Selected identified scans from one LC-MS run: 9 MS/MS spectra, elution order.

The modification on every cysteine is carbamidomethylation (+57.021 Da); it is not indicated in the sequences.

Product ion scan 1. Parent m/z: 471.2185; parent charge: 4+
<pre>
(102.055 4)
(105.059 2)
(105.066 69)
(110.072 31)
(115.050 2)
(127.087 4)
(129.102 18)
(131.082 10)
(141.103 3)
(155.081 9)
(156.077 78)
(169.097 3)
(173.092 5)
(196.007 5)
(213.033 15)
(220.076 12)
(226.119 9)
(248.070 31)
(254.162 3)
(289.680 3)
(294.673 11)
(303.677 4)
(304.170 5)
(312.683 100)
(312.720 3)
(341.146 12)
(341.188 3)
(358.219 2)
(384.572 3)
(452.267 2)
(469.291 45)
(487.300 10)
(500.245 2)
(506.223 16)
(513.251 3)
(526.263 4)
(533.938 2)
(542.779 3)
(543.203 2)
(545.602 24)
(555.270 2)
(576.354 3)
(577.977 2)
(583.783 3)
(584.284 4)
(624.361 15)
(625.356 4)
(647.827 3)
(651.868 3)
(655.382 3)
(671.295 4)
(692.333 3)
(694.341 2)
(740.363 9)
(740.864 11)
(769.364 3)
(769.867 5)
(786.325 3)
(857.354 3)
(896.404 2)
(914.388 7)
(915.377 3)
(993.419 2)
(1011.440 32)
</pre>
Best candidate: SCPGADKGPASDDPRSKH (0.90)
Modifications: only the fixed ones | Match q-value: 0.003
Annotated peaks: 110.072 -> immonium H, 127.087 -> int. PG-CO, 141.103 -> int. PA-CO, 155.081 -> int. PG, 156.077 -> y1, 169.097 -> int. PA, 220.076 -> a2, 226.119 -> int. PGA, 248.070 -> b2, 254.162 -> int. PR, 303.677 -> y5-H2O 2+, 304.170 -> y5-NH3 2+, 312.683 -> y5 2+, 341.146 -> int. PGAD, 469.291 -> int. PRSK, 513.251 -> y15 3+, 526.263 -> int. PGADKG, 545.602 -> y16 3+, 555.270 -> y10 2+, 583.783 -> y11 2+, 584.284 -> y11 2+ 13C, 624.361 -> y5, 647.827 -> y12 2+, 740.864 -> y14 2+, 769.364 -> y15 2+, 769.867 -> y15 2+ 13C

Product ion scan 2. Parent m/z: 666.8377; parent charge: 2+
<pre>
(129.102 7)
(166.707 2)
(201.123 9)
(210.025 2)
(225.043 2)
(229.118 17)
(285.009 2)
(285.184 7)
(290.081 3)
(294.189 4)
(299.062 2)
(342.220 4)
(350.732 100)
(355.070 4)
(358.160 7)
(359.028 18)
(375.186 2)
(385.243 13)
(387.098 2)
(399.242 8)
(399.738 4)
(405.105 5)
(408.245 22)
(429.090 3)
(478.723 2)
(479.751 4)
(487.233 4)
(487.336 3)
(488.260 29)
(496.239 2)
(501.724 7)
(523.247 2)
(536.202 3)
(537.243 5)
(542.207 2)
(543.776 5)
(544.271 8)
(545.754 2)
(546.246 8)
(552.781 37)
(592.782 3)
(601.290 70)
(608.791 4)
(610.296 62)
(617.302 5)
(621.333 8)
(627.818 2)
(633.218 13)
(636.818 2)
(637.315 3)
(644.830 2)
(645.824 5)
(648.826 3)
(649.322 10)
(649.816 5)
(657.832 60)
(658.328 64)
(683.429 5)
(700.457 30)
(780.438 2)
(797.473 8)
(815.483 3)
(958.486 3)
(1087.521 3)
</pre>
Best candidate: VEECN(deam)GRRAKL (0.99)
Modifications: deamidation on N5 | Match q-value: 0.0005
Annotated peaks: 201.123 -> a2, 229.118 -> b2, 290.081 -> int. EC, 342.220 -> y6-NH3 2+, 350.732 -> y6 2+, 358.160 -> b3, 387.098 -> int. ECN(deam)-H2O, 405.105 -> int. ECN(deam), 408.245 -> y7 2+, 479.751 -> y8-NH3 2+, 487.336 -> y4, 488.260 -> y8 2+, 501.724 -> b8 2+, 537.243 -> b9 2+, 543.776 -> y9-H2O 2+, 544.271 -> y9-NH3 2+, 552.781 -> y9 2+, 592.782 -> b10-NH3 2+, 601.290 -> b10 2+, 608.791 -> y10-NH3 2+, 617.302 -> y10 2+, 633.218 -> b5, 657.832 -> precursor-H2O 2+, 658.328 -> precursor-NH3 2+, 683.429 -> y6-NH3, 700.457 -> y6, 815.483 -> y7, 958.486 -> y8-NH3, 1087.521 -> y9-NH3

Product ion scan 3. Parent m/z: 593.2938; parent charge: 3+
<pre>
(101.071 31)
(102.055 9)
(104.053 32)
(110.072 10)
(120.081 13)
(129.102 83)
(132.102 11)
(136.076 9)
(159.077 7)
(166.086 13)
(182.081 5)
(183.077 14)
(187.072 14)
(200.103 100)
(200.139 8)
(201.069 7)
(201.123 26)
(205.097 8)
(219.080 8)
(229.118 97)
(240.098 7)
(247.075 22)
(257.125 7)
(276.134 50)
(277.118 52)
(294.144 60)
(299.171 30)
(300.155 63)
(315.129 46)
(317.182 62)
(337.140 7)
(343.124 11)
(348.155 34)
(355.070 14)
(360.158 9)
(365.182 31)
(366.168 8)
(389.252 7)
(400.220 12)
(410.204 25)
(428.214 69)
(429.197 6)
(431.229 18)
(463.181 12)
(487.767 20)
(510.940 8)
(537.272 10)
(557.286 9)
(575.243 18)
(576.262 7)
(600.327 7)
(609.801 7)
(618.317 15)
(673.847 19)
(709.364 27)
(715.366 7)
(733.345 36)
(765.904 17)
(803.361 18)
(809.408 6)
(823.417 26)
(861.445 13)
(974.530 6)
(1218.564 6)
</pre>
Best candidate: MDLAKEDIKDNDRTL as its M+1 isotope (0.90)
Modifications: none | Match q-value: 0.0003
Annotated peaks: 102.055 -> immonium E, 104.053 -> immonium M, 132.102 -> y1, 219.080 -> a2, 247.075 -> b2, 300.155 -> int. DLA, 360.158 -> b3, 389.252 -> y3, 431.229 -> y7 2+, 487.767 -> y8 2+, 510.940 -> y13 3+, 609.801 -> y10 2+, 618.317 -> y5, 673.847 -> y11 2+, 709.364 -> y12 2+, 733.345 -> y6, 765.904 -> y13 2+, 803.361 -> b7, 823.417 -> y14 2+, 861.445 -> y7, 974.530 -> y8

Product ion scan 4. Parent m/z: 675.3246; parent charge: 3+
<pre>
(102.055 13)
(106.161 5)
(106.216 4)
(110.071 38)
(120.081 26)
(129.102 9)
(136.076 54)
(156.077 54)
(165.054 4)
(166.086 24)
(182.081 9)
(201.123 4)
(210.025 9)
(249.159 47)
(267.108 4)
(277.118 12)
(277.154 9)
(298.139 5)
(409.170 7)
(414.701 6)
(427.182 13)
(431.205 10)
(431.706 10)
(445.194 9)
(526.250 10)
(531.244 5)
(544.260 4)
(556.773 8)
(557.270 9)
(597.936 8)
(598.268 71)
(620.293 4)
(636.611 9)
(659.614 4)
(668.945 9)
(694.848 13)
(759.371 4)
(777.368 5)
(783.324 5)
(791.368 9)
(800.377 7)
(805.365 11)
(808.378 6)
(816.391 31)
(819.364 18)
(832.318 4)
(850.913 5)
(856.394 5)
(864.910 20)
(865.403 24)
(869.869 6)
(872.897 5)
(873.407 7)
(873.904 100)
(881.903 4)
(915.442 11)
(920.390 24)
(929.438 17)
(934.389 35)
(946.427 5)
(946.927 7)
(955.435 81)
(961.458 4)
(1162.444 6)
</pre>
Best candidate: IYDNEAREAGQRPVEEF as its M+1 isotope (0.99)
Modifications: none | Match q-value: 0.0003
Annotated peaks: 102.055 -> immonium E, 120.081 -> immonium F, 136.076 -> immonium Y, 166.086 -> y1, 249.159 -> a2, 277.118 -> y2-H2O, 277.154 -> b2, 431.706 -> b7 2+, 620.293 -> y5, 694.848 -> y12 2+, 759.371 -> y13 2+, 816.391 -> y14 2+, 864.910 -> b15 2+, 873.904 -> y15 2+, 929.438 -> b16 2+, 946.427 -> y16-H2O 2+, 946.927 -> y16-NH3 2+, 955.435 -> y16 2+

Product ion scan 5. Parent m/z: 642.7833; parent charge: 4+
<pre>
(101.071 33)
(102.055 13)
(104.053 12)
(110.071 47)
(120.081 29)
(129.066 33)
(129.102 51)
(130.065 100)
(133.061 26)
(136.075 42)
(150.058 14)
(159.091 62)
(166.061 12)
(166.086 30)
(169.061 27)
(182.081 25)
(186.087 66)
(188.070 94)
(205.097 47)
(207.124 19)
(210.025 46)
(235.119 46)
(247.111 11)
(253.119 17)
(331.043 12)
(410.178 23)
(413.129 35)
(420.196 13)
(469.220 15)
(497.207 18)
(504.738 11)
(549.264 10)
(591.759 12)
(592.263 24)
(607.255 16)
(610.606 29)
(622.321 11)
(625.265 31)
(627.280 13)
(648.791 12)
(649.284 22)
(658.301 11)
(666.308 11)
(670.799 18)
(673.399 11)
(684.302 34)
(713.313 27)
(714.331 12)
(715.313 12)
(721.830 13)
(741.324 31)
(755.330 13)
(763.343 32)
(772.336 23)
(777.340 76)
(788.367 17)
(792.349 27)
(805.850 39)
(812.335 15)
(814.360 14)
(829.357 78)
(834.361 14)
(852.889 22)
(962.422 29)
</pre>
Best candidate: GQPHGGGWGQPHGGGWGQGGGTHSQW as its M+1 isotope (0.99)
Modifications: none | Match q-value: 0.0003
Annotated peaks: 101.071 -> immonium Q, 110.071 -> immonium H, 159.091 -> immonium W, 169.061 -> b2-NH3, 186.087 -> b2, 205.097 -> y1, 420.196 -> b4, 469.220 -> int. WGQP, 591.759 -> y11-H2O 2+, 592.263 -> int. PHGGGW, 627.280 -> b13 2+, 684.302 -> b15 2+, 715.313 -> y6, 772.336 -> y7, 777.340 -> b8, 805.850 -> b17 2+, 812.335 -> y8-NH3, 829.357 -> y8, 834.361 -> b9, 962.422 -> b10

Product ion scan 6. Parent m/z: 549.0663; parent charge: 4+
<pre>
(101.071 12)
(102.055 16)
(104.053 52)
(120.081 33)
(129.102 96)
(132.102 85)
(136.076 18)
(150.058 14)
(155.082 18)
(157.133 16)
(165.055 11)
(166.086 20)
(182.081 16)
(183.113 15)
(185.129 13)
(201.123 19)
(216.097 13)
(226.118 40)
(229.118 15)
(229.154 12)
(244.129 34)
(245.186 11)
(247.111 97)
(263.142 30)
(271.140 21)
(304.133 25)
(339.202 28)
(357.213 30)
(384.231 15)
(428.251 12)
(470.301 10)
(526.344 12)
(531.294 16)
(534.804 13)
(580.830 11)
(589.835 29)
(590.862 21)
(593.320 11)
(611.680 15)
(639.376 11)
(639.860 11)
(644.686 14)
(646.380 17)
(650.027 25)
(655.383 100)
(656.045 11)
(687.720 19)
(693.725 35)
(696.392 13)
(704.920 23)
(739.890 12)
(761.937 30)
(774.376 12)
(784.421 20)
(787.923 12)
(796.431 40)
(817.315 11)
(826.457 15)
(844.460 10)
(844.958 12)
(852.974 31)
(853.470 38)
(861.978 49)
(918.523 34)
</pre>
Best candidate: IDKIAENVEEVKRKHSAIL as its M+1 isotope (0.99)
Modifications: none | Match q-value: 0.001
Annotated peaks: 102.055 -> immonium E, 132.102 -> y1, 157.133 -> int. IA-CO, 185.129 -> int. IA, 201.123 -> a2, 229.118 -> b2, 244.129 -> int. DK, 245.186 -> y2, 339.202 -> b3-H2O, 357.213 -> b3, 428.251 -> int. DKIA, 470.301 -> b4, 526.344 -> y9 2+, 590.862 -> y10 2+, 646.380 -> y11-H2O 2+, 650.027 -> b17 3+, 655.383 -> y11 2+, 687.720 -> b18 3+, 693.725 -> y18 3+, 704.920 -> y12 2+, 761.937 -> y13 2+, 784.421 -> b7, 826.457 -> y14 2+, 852.974 -> y15-H2O 2+, 853.470 -> y15-NH3 2+, 861.978 -> y15 2+, 918.523 -> y16 2+

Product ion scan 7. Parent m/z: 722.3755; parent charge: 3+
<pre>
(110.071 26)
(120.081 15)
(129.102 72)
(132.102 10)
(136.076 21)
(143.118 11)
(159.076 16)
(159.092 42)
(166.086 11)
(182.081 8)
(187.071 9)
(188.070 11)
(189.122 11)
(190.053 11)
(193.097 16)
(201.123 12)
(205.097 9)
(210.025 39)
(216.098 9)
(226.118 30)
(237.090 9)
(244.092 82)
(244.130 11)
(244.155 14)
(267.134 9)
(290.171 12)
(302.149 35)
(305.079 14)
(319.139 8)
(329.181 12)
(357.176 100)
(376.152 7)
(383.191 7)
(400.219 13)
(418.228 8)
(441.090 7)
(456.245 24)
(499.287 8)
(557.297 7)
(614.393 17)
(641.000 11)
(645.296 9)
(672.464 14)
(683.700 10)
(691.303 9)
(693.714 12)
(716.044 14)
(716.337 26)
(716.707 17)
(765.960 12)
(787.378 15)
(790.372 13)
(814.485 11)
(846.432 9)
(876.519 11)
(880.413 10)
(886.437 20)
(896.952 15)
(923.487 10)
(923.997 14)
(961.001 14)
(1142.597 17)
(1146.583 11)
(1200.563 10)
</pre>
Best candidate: DKKTGNFQVTELGRIASHY as its M+1 isotope (0.90)
Modifications: none | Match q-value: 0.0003
Annotated peaks: 110.071 -> immonium H, 120.081 -> immonium F, 136.076 -> immonium Y, 182.081 -> y1, 226.118 -> b2-H2O, 244.130 -> b2, 319.139 -> y2, 456.245 -> b4-NH3, 641.000 -> y17 3+, 683.700 -> y18 3+, 716.044 -> precursor-H2O 3+, 846.432 -> y15 2+, 896.952 -> y16 2+, 923.487 -> b17 2+, 923.997 -> b17 2+ 13C, 961.001 -> y17 2+, 1146.583 -> y10

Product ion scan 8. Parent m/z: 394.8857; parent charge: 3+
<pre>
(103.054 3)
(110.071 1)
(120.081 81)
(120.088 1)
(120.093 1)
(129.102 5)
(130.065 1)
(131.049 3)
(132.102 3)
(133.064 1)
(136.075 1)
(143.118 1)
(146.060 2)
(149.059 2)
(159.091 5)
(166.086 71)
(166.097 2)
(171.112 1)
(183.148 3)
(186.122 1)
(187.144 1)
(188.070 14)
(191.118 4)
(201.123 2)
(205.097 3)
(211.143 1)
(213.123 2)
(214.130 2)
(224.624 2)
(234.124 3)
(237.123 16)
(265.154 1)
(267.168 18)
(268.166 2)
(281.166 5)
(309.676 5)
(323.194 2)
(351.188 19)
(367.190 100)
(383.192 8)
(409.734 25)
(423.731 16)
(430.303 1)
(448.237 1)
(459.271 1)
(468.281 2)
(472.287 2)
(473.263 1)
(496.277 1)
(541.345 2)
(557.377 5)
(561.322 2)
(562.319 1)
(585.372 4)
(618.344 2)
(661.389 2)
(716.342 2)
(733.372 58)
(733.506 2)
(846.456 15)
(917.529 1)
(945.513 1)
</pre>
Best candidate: RGHPLGDIVAF as its M+1 isotope (0.99)
Modifications: none | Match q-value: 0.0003
Annotated peaks: 110.071 -> immonium H, 120.081 -> immonium F, 143.118 -> int. LG-CO, 166.086 -> y1, 171.112 -> int. LG, 183.148 -> int. PL-CO, 211.143 -> int. PL, 214.130 -> b2, 224.624 -> b4 2+, 237.123 -> y2, 268.166 -> int. PLG, 281.166 -> b5 2+, 309.676 -> b6 2+, 323.194 -> a3, 351.188 -> b3, 367.190 -> b7 2+, 383.192 -> int. PLGD, 423.731 -> b8 2+, 448.237 -> b4, 473.263 -> b9 2+, 496.277 -> int. PLGDI, 561.322 -> b5, 618.344 -> b6, 716.342 -> b7-NH3, 733.372 -> b7, 846.456 -> b8

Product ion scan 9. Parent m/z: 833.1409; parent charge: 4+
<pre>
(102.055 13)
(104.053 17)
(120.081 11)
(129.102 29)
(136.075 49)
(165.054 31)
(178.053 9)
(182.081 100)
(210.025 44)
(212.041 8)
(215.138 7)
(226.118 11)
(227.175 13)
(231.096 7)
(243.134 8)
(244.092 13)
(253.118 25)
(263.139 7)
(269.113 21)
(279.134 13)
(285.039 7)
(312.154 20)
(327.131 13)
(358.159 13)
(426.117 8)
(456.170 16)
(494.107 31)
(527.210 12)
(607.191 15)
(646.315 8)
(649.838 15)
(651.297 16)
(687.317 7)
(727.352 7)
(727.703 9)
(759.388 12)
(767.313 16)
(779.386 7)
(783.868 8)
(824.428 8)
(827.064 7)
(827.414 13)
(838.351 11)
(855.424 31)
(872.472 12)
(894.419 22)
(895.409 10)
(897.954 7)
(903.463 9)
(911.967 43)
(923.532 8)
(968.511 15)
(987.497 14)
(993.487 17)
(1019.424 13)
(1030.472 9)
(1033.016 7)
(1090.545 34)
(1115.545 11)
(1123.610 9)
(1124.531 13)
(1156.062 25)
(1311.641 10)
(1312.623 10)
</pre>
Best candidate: KKDQLGKNEEGAPQEGILEDMPVDPDNEAY (0.90)
Modifications: none | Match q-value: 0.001
Annotated peaks: 102.055 -> immonium E, 104.053 -> immonium M, 129.102 -> b2 2+, 136.075 -> immonium Y, 182.081 -> y1, 215.138 -> int. LE-CO, 226.118 -> int. PQ, 227.175 -> int. IL, 243.134 -> int. LE, 244.092 -> int. DQ, 253.118 -> y2, 312.154 -> int. PVD, 327.131 -> int. PDN, 358.159 -> int. LED, 456.170 -> int. PDNE, 527.210 -> int. PDNEA, 649.838 -> b12 2+, 855.424 -> b16 2+, 903.463 -> b17-NH3 2+, 911.967 -> b17 2+, 968.511 -> b18 2+, 1019.424 -> y9, 1090.545 -> b20 2+, 1156.062 -> b21 2+, 1311.641 -> b24 2+

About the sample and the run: In terms of species, the sample is from Homo sapiens. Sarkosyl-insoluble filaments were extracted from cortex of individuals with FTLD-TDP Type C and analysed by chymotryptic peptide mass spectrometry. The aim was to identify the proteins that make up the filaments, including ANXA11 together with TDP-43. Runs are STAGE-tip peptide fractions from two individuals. Sample conditions: material: prefrontal cortex, sarkosyl-insoluble filament extract; clinical group: FTLD-TDP type C; extract: sarkosyl-insoluble, chymotrypsin digest; fraction: 1. Enzyme: chymotrypsin. How were the spectra acquired? On Q Exactive Plus, using HCD.